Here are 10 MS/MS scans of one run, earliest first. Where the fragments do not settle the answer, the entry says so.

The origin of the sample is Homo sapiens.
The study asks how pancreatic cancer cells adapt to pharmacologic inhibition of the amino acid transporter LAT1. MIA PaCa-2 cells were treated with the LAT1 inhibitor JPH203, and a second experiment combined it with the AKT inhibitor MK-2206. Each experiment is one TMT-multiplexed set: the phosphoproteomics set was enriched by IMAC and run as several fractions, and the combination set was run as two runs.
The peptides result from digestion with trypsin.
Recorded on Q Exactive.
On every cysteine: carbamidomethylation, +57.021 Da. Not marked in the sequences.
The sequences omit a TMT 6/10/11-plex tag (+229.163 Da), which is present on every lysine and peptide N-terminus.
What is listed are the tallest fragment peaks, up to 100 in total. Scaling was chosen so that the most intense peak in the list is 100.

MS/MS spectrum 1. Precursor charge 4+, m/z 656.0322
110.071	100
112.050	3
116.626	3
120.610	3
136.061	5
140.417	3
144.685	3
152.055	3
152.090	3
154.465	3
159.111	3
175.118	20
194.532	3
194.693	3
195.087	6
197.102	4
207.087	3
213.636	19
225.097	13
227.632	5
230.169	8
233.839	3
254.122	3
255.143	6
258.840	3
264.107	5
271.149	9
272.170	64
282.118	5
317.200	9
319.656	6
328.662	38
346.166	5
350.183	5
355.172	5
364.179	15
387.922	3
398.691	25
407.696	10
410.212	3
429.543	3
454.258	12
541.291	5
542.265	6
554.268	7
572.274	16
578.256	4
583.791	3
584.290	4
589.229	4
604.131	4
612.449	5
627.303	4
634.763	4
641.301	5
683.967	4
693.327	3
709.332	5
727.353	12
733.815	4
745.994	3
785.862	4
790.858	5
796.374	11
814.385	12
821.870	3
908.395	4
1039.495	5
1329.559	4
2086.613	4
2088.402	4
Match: SHSDASVGSHSSTESEHGSSS(+79.97)PR
Confidence in the match: 0.85
Could also be: SHSDASVGSHSSTESEHGS(+79.97)SSPR (confidence 0.05)
The site of the modification is ambiguous.
Monoisotopic mass: 2620.0990 Da
Share of listed intensity explained: 75%
Backbone bonds with an ion: 9 of 22
Order not shown by the fragments: V7-S11, S12-S21
Peak annotations, taking the likeliest candidate: 110.071 imm(H) | 272.170 y(2) | 328.662 b(4)++ | 398.691 b(6)-H2O++ | 175.118 y(1) | 572.274 y(6)-H3PO4 | 364.179 b(5)++ | 225.097 internal HS | 814.385 b(6) | 454.258 b(2) | 727.353 b(5) | 796.374 b(6)-H2O | 407.696 b(6)++ | 317.200 b(1) | 271.149 b(3)++ | 230.169 tag ion | 195.087 internal HG | 255.143 y(2)-NH3 | 319.656 b(4)-H2O++ | 709.332 y(7)-H3PO4 | 641.301 b(11)++ | 282.118 internal GSH | 1039.495 b(9)-H2O | 227.632 b(2)++ | 355.172 b(5)-H2O++ | 264.107 internal GSH-H2O | 790.858 b(14)-H2O++ | 541.291 b(3) | 197.102 internal HS-CO | 578.256 y(11)-H3PO4++ | 733.815 y(14)-H3PO4++ | 1329.559 y(13)-H3PO4 | 207.087 internal HS-H2O

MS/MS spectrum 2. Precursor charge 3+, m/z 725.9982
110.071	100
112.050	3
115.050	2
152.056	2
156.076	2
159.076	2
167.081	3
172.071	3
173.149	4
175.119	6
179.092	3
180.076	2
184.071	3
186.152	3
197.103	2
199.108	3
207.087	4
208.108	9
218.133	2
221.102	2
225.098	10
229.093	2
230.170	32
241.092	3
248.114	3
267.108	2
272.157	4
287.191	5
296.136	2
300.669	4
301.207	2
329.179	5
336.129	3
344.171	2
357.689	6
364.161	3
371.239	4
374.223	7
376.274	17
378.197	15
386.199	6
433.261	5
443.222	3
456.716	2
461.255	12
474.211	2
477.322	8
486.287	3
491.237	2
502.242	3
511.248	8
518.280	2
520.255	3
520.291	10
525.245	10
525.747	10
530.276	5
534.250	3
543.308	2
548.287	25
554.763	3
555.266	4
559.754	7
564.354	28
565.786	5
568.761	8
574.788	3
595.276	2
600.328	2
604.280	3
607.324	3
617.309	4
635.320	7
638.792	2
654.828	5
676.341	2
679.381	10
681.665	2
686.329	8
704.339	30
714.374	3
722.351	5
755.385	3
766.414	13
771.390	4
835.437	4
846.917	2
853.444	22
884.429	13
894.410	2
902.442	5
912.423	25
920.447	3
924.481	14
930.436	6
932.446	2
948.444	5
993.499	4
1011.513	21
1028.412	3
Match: GSSSSS(+79.97)PEHSASSDSTK
Confidence in the match: 0.95
Monoisotopic mass: 2174.9734 Da
Share of listed intensity explained: 61%
Backbone bonds with an ion: 14 of 16
Order not shown by the fragments: S6-E8
Peak annotations: 110.071 imm(H) | 230.170 tag ion | 704.339 b(6)-H3PO4 | 564.354 y(3) | 548.287 b(4) | 853.444 y(6) | 1011.513 y(8) | 376.274 y(1) | 924.481 y(7) | 766.414 y(5) | 461.255 b(3) | 520.291 a(4) | 679.381 y(4) | 225.098 internal HS | 477.322 y(2) | 374.223 b(2) | 635.320 b(5) | 930.436 b(8)-H3PO4 | 565.786 y(9)-H2O++ | 287.191 b(1) | 530.276 b(4)-H2O | 722.351 y(12)-H3PO4++ | 433.261 a(3) | 207.087 internal HS-H2O | 617.309 b(5)-H2O | 835.437 y(6)-H2O | 993.499 y(8)-H2O | 607.324 a(5) | 1028.412 b(8) | 574.788 y(9)++ | 364.161 internal PEH | 534.250 b(9)-H3PO4++ | 267.108 internal EH | 296.136 internal HSA | 197.103 internal HS-CO | 159.076 internal SA

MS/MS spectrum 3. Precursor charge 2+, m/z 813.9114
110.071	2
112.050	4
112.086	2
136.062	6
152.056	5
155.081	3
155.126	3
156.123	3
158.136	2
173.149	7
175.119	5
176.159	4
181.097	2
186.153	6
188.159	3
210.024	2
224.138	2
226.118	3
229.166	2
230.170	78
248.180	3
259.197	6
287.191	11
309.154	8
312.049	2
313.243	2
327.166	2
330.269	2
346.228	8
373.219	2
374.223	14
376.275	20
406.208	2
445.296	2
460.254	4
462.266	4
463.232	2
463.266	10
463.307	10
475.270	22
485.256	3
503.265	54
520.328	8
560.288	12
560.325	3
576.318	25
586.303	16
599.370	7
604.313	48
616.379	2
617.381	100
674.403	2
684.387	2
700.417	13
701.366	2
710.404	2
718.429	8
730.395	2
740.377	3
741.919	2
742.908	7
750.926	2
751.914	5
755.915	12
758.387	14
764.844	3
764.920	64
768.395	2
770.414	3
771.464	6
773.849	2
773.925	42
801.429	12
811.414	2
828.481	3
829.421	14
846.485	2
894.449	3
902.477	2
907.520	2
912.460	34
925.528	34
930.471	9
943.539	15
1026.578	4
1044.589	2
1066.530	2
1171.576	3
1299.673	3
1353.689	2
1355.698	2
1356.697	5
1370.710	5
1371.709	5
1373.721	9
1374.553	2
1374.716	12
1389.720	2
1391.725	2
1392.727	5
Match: GSETPGAT(+79.97)PGSK
Confidence in the match: 0.99
Monoisotopic mass: 1625.8068 Da
Share of listed intensity explained: 69%
Backbone bonds with an ion: 11 of 11
Order not shown by the fragments: none
Peak annotations: 617.381 y(4) | 230.170 tag ion | 764.920 prec-H3PO4++ | 503.265 b(3) | 604.313 b(4) | 925.528 y(8)-H3PO4 | 912.460 b(8)-H3PO4 | 576.318 a(4) | 475.270 a(3) | 376.275 y(1) | 586.303 b(4)-H2O | 829.421 b(7) | 758.387 b(6) | 374.223 b(2) | 700.417 y(5)-H3PO4 | 801.429 a(7) | 287.191 b(1) | 463.307 y(2) | 463.266 y(8)-H3PO4++ | 520.328 y(3) | 346.228 a(2) | 599.370 y(4)-H2O | 259.197 a(1) | 1026.578 y(9)-H3PO4 | 155.081 internal PG | 485.256 b(3)-H2O | 740.377 b(6)-H2O | 226.118 internal PGA | 828.481 y(7)-H3PO4 | 811.414 b(7)-H2O | 445.296 y(2)-H2O | 730.395 a(6) | 327.166 internal TPGA | 1066.530 b(10)-H3PO4 | 701.366 b(5)

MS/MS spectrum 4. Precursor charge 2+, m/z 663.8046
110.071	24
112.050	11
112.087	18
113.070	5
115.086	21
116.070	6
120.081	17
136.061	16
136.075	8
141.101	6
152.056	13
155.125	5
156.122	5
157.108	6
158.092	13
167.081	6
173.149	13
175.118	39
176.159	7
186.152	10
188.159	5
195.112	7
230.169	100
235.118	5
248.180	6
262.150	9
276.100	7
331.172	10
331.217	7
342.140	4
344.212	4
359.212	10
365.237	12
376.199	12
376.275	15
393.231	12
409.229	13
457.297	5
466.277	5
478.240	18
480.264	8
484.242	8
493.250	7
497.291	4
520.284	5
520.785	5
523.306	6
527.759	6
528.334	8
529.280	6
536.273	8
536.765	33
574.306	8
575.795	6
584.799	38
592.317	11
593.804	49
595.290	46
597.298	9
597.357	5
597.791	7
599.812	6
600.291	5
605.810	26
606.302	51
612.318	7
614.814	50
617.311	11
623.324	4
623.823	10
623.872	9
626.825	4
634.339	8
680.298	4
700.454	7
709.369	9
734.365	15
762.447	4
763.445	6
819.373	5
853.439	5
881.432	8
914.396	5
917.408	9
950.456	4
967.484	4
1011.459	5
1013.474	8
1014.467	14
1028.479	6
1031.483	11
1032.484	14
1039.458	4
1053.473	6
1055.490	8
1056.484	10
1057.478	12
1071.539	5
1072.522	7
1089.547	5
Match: YSDRFSS(+79.97)R
Confidence in the match: 0.50
Could also be: YSDRFS(+79.97)SR (confidence 0.45)
The site of the modification is ambiguous.
Peak annotations, taking the likeliest candidate: 230.169 tag ion | 614.814 prec-H3PO4++ | 595.290 b(3) | 175.118 y(1) | 478.240 y(4)-H3PO4 | 112.087 imm(R-NH3) | 120.081 imm(F) | 734.365 b(4)-NH3 | 158.092 y(1)-NH3 | 365.237 a(1) | 393.231 b(1) | 376.199 b(4)++ | 331.172 y(3)-H3PO4 | 480.264 b(2) | 484.242 b(6)-H2O++ | 634.339 y(5)-H3PO4 | 881.432 b(5)-NH3 | 136.075 imm(Y) | 493.250 b(6)++ | 527.759 b(7)-H3PO4++ | 157.108 y(1)-H2O | 967.484 b(6)-H2O

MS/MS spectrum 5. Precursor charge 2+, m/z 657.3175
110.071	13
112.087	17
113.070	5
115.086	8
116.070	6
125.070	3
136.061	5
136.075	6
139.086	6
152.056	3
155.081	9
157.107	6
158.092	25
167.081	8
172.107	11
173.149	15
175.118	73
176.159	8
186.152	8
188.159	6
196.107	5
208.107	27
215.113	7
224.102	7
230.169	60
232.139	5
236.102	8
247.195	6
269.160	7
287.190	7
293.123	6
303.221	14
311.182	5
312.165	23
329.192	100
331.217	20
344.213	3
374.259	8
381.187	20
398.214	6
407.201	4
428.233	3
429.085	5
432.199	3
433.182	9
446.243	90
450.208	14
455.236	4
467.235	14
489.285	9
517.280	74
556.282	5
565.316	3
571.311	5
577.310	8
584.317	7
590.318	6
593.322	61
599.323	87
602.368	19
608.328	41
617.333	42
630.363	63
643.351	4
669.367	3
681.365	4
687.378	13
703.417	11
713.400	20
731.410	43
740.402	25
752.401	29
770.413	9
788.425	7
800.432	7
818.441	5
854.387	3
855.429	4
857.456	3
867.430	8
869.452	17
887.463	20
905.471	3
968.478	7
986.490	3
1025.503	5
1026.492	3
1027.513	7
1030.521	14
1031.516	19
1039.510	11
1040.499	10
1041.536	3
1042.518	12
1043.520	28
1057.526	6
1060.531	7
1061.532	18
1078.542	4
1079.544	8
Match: TDALTSS(+79.97)PGR
Confidence in the match: 0.99
Monoisotopic mass: 1312.6227 Da
Share of listed intensity explained: 50%
Backbone bonds with an ion: 9 of 9
Order not shown by the fragments: none
Peak annotations: 329.192 y(3) | 446.243 b(2) | 517.280 b(3) | 175.118 y(1) | 630.363 b(4) | 230.169 tag ion | 731.410 b(5) | 608.328 prec-H3PO4++ | 158.092 y(1)-NH3 | 312.165 y(3)-NH3 | 887.463 b(7)-H3PO4 | 713.400 b(5)-H2O | 331.217 b(1) | 602.368 a(4) | 112.087 imm(R-NH3) | 303.221 a(1) | 703.417 a(5) | 489.285 a(3) | 770.413 y(8)-H3PO4 | 155.081 internal PG | 215.113 y(2)-NH3 | 800.432 b(6)-H2O | 398.214 y(4)-H3PO4 | 157.107 y(1)-H2O | 818.441 b(6) | 232.139 y(2) | 311.182 y(3)-H2O | 428.233 b(2)-H2O | 1041.536 b(9)-H3PO4

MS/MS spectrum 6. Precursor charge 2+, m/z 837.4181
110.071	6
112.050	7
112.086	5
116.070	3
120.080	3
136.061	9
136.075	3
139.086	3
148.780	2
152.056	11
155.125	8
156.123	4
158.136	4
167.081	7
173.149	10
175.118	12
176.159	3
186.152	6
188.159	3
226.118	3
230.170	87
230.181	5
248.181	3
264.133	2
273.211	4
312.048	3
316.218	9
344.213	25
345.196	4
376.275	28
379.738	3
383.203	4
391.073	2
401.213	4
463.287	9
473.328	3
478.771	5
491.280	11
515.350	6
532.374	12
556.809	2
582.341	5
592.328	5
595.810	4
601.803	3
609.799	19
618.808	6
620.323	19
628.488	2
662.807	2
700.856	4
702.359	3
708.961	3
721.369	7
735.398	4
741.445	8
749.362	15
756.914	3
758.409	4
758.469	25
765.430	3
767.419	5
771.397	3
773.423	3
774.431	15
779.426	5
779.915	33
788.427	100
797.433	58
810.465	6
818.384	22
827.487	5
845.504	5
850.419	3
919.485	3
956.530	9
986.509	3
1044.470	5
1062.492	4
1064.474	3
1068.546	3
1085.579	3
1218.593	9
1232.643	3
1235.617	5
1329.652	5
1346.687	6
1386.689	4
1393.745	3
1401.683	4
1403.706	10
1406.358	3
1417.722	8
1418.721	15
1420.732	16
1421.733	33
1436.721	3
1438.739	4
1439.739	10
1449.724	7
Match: NFEES(+79.97)PERK
Confidence in the match: 0.99
Monoisotopic mass: 1672.8227 Da
Share of listed intensity explained: 46%
Backbone bonds with an ion: 7 of 8
Order not shown by the fragments: P6-E7
Peak annotations: 788.427 prec-H3PO4++ | 230.170 tag ion | 376.275 y(1) | 758.469 y(4) | 344.213 b(1) | 818.384 b(5)-H3PO4 | 620.323 b(3) | 749.362 b(4) | 532.374 y(2) | 491.280 b(2) | 956.530 y(6)-H3PO4 | 316.218 a(1) | 463.287 a(2) | 741.445 y(4)-NH3 | 721.369 a(4) | 515.350 y(2)-NH3 | 112.086 imm(R-NH3) | 592.328 a(3) | 478.771 y(6)-H3PO4++ | 827.487 y(5)-H3PO4 | 1044.470 b(7)-H3PO4 | 383.203 internal PER | 1085.579 y(7)-H3PO4 | 1232.643 y(8)-H3PO4 | 120.080 imm(F) | 379.738 y(4)++

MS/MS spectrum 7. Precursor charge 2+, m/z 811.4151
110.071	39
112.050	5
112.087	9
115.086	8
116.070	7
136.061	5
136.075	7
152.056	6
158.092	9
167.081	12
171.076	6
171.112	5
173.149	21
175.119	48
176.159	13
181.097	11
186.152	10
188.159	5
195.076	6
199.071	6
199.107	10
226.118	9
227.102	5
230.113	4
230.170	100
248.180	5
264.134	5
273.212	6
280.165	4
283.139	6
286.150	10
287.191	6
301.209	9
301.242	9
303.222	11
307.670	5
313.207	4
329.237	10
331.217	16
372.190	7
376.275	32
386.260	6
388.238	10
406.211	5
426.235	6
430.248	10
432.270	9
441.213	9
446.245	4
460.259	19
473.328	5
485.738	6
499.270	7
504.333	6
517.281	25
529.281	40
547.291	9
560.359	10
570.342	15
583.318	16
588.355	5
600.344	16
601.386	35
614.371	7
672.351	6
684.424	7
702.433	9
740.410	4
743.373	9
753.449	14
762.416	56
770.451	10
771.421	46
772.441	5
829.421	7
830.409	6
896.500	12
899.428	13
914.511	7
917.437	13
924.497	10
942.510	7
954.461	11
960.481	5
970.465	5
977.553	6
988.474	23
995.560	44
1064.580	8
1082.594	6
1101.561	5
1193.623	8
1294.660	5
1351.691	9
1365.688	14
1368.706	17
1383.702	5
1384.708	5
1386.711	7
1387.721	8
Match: TES(+79.97)PQGLPTVQR
Confidence in the match: 0.99
Monoisotopic mass: 1620.8075 Da
Share of listed intensity explained: 36%
Backbone bonds with an ion: 6 of 11
Order not shown by the fragments: P4-Q5, G6-L7, P8-Q11
Peak annotations: 230.170 tag ion | 762.416 prec-H3PO4++ | 175.119 y(1) | 995.560 y(9) | 529.281 b(3)-H3PO4 | 460.259 b(2) | 600.344 y(5) | 583.318 y(5)-NH3 | 331.217 b(1) | 303.222 a(1) | 770.451 y(7) | 924.497 b(7)-H3PO4 | 286.150 y(2)-NH3 | 112.087 imm(R-NH3) | 158.092 y(1)-NH3 | 1064.580 y(10)-H3PO4 | 1193.623 y(11)-H3PO4 | 977.553 y(9)-H2O | 426.235 internal PTVQ | 283.139 internal PQG

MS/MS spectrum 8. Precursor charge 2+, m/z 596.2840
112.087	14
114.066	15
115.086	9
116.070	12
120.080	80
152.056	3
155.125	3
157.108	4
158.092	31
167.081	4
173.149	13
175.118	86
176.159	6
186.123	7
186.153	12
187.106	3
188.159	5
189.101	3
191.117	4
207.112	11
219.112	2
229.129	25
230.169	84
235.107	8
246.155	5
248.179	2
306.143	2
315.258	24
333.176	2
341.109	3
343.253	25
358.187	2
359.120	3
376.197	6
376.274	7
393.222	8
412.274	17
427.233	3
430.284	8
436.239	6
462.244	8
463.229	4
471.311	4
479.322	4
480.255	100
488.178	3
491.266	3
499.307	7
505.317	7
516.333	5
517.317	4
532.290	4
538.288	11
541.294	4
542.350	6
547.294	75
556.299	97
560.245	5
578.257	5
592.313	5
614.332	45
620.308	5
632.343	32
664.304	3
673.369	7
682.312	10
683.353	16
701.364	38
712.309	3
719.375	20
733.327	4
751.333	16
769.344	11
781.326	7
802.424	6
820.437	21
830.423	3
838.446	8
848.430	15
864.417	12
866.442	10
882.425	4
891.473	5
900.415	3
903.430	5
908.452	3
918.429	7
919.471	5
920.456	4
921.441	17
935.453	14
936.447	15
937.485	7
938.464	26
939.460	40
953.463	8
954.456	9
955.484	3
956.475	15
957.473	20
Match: LS(+79.97)SDSFAR
Confidence in the match: 0.80
Could also be: LSS(+79.97)DSFAR (confidence 0.15)
The site of the modification is ambiguous.
Peak annotations, taking the likeliest candidate: 480.255 y(4) | 175.118 y(1) | 230.169 tag ion | 120.080 imm(F) | 547.294 prec-H3PO4++ | 614.332 b(4)-H3PO4 | 701.364 b(5)-H3PO4 | 158.092 y(1)-NH3 | 229.129 y(2)-NH3 | 343.253 b(1) | 315.258 a(1) | 412.274 b(2)-H3PO4 | 751.333 y(7)-H3PO4 | 848.430 b(6)-H3PO4 | 112.087 imm(R-NH3) | 207.112 internal SF-CO | 682.312 y(6) | 235.107 internal SF | 462.244 y(4)-H2O | 393.222 y(3) | 781.326 b(5)-H2O | 499.307 b(3)-H3PO4 | 376.197 y(3)-NH3 | 246.155 y(2) | 919.471 b(7)-H3PO4 | 578.257 y(5)-NH3 | 463.229 y(4)-NH3 | 157.108 y(1)-H2O | 191.117 internal FA-CO | 712.309 b(4) | 664.304 y(6)-H2O | 219.112 internal FA | 306.143 internal SFA

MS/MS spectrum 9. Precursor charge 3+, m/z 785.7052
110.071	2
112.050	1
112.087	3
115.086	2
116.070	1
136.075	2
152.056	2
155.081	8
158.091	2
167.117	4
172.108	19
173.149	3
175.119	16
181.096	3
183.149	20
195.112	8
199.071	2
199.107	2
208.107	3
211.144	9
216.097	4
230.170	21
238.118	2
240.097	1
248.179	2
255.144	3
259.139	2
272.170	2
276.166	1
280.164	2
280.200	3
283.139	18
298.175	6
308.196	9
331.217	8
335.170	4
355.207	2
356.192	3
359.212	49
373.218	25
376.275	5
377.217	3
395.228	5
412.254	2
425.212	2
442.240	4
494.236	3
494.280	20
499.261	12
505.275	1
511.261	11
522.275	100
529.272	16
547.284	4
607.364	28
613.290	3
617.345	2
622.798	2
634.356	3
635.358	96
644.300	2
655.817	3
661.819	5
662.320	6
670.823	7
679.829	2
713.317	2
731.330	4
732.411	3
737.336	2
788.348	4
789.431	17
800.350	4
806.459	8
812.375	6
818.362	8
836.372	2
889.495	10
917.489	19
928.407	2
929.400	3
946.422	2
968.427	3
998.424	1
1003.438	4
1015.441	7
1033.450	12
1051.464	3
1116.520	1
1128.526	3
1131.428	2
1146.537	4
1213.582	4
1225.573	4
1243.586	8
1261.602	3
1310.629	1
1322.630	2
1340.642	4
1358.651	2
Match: EYIPGQPPLSQSSDSS(+79.97)PTR
Confidence in the match: 0.50
Could also be: EYIPGQPPLSQSS(+79.97)DSSPTR (confidence 0.35); EYIPGQPPLS(+79.97)QSSDSSPTR (confidence 0.05); EYIPGQPPLSQS(+79.97)SDSSPTR (confidence 0.05)
The site of the modification is ambiguous.
Peak annotations, taking the likeliest candidate: 522.275 b(2) | 635.358 b(3) | 359.212 b(1) | 607.364 a(3) | 373.218 y(3) | 230.170 tag ion | 494.280 a(2) | 183.149 internal IP-CO | 917.489 b(6) | 283.139 internal PGQ | 789.431 b(5) | 529.272 y(5)-H3PO4 | 175.119 y(1) | 1033.450 y(10)-H3PO4 | 889.495 a(6) | 308.196 internal PPL | 211.144 internal IP | 331.217 a(1) | 818.362 y(8)-H3PO4 | 195.112 internal PP | 1243.586 y(12)-H3PO4 | 155.081 internal PG | 670.823 y(13)-H3PO4++ | 298.175 internal PLS | 395.228 internal PPLS | 216.097 internal SQ | 731.330 y(7)-H3PO4 | 1146.537 y(11)-H3PO4 | 442.240 y(4)-H3PO4 | 167.117 internal PP-CO | 1340.642 y(13)-H3PO4 | 112.087 imm(R-NH3) | 356.192 y(3)-NH3 | 732.411 b(4) | 181.096 internal PT-H2O | 1131.428 y(10) | 280.164 internal PLS-H2O | 199.107 internal PT | 355.207 y(3)-H2O | 136.075 imm(Y) | 158.091 y(1)-NH3 | 259.139 y(2)-NH3 | 946.422 y(9)-H3PO4 | 644.300 y(6)-H3PO4 | 617.345 b(3)-H2O | 276.166 y(2)

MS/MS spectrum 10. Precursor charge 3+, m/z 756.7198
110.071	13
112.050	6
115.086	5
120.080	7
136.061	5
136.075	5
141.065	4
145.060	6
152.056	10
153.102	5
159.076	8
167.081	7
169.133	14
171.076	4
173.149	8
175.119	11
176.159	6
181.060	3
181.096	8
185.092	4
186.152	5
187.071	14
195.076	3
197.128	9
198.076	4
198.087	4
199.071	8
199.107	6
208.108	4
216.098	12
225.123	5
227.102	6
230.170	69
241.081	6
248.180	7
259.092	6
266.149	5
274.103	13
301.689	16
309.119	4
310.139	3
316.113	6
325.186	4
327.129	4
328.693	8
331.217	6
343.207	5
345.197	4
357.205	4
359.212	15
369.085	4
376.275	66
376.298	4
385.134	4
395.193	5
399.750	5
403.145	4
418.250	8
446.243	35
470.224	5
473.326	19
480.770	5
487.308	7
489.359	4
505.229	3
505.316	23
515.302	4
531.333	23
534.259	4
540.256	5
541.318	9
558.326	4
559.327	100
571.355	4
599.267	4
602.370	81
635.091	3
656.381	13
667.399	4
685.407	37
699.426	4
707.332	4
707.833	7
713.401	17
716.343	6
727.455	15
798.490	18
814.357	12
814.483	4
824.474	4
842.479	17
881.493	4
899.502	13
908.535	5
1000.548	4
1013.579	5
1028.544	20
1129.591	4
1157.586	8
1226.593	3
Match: ESLPVSGEESQLT(+79.97)PEK
Confidence in the match: 0.99
Monoisotopic mass: 2267.1340 Da
Share of listed intensity explained: 69%
Backbone bonds with an ion: 11 of 15
Order not shown by the fragments: V5-S6, S10-T13
Peak annotations: 559.327 b(3) | 602.370 y(3) | 230.170 tag ion | 376.275 y(1) | 685.407 y(4)-H3PO4 | 446.243 b(2) | 531.333 a(3) | 505.316 y(2) | 1028.544 b(8) | 798.490 y(5)-H3PO4 | 842.479 b(6) | 301.689 y(3)++ | 359.212 b(1) | 187.071 internal GE | 169.133 internal PV-CO | 274.103 internal SGE | 656.381 b(4) | 899.502 b(7) | 216.098 internal SQ | 197.128 internal PV | 541.318 b(3)-H2O | 418.250 a(2) | 159.076 internal GE-CO | 1157.586 b(9) | 487.308 y(2)-H2O | 199.107 internal PE-CO | 241.081 internal EE-H2O | 331.217 a(1) | 316.113 internal GEE | 145.060 internal SG | 227.102 internal PE | 259.092 internal EE | 343.207 y(4)-H3PO4++ | 1013.579 y(7)-H3PO4 | 470.224 internal PVSGE | 399.750 y(5)-H3PO4++ | 881.493 b(7)-H2O | 599.267 internal PVSGEE | 403.145 internal SGEE | 824.474 b(6)-H2O | 198.087 internal SQ-H2O | 1129.591 a(9) | 814.483 a(6) | 1000.548 a(8)